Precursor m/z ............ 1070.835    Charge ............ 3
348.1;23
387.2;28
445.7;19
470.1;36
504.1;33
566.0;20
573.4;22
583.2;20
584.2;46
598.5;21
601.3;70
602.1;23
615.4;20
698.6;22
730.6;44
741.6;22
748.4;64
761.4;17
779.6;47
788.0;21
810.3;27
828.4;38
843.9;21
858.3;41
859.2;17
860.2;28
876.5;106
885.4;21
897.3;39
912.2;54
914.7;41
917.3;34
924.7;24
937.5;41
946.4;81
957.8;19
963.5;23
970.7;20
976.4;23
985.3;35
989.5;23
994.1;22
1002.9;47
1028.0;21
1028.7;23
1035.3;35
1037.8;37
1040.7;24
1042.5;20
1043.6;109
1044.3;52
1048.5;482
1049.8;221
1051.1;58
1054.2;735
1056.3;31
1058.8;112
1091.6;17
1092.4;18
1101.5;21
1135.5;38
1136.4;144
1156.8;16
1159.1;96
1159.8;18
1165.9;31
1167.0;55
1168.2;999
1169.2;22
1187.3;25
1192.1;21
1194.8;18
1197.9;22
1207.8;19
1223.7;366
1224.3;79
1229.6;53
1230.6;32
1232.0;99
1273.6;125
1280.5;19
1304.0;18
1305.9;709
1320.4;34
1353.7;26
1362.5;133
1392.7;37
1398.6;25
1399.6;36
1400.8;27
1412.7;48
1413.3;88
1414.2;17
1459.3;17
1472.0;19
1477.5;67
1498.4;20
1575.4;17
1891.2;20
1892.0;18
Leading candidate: C[Carbamidomethyl]PETLFQPSFIGM[Oxidation]ESAGIHETTYNSIMK[Label:13C(6)], 0.99
Mods: carbamidomethylation on C1, oxidation on M13 and a heavy SILAC label on K28
Matched intensity: 41%
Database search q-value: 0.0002
Observed mass: 3209.483 Da
Residues the ladder does not order: C1-E3, P8-M13, S15-A16, G17-I18, H19-E20, T21-Y23, N24-K28
Peak annotations: 598.5 y5+ | 963.5 y8+ | 1229.6 y10+ | 1399.6 y12+ | 779.6 y14++ | 843.9 y15++ | 1168.2 y21++ | 1232.0 y22++ | 1305.9 y23++ | 1362.5 y24++ | 1412.7 y25++ | 387.2 b3+ | 601.3 b5+ | 748.4 b6+ | 876.5 b7+ | 1159.1 y21-H2O++ | 470.1 b4-H2O+ | 858.3 b7-H2O+ | 1043.6 b9-NH3+ | 946.4 y17++ or y8-NH3+ | 602.1 b5+ 13C | 859.2 b7-H2O+ 13C | 1230.6 y10+ 13C | 1400.8 y12+ 13C

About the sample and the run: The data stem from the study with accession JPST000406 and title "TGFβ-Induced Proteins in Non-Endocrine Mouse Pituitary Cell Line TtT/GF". Species: Mus musculus. Recorded for this sample: strain: TtT/GF; material: cultured cells; silac mix: vehicle (light) and TGFβ (heavy); fraction: fraction 5. Proteolytic enzyme: trypsin. Recorded on LTQ Orbitrap. Low-resolution MS/MS; allow 0.5 m/z on fragment masses.